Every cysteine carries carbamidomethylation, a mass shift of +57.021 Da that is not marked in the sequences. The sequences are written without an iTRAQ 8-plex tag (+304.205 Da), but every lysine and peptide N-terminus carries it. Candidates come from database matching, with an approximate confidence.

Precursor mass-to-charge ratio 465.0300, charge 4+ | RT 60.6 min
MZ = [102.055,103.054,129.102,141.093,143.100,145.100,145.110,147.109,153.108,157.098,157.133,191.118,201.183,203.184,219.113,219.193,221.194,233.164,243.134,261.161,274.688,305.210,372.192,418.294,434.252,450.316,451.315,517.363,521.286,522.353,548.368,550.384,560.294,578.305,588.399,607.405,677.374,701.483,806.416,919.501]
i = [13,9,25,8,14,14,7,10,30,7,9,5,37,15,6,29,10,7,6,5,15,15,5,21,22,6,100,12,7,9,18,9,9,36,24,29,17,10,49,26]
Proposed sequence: ESGVELFAIGVK (99%)
Mods: only the fixed ones
Molecular formula: C71[13C]14H141N19[15N]2O24
Precursor mass error: +2.2 ppm
Source protein: Collagen alpha-1(XIV) chain (COL14A1, Q05707)
Location: 284-295
Organism: Homo sapiens
Observed mass: 1856.091 Da
Stretches of unproven order: F7-I9
Fragment annotation:
| m/z | ion |
|---|---|
| 451.315 | y1 |
| 806.416 | b5 |
| 578.305 | b3 |
| 607.405 | y3 |
| 919.501 | b6 |
| 129.102 | internal GV-CO |
| 434.252 | b1 |
| 677.374 | b4 |
| 305.210 | tag ion |
| 102.055 | imm. E |
| 560.294 | b3-H2O |
| 550.384 | y2 |
| 521.286 | b2 |
| 157.098 | internal GV |
| 243.134 | internal EL |
| 219.113 | internal FA |
| 191.118 | internal FA-CO |

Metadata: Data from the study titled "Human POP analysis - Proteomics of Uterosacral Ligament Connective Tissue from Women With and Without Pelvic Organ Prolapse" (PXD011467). The sample comes from Homo sapiens. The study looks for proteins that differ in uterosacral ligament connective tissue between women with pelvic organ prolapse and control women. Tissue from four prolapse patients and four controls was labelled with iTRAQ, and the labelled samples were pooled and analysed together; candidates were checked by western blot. Sample conditions: material: uterosacral ligament connective tissue. Enzyme: trypsin. What were the spectra measured on? Q Exactive.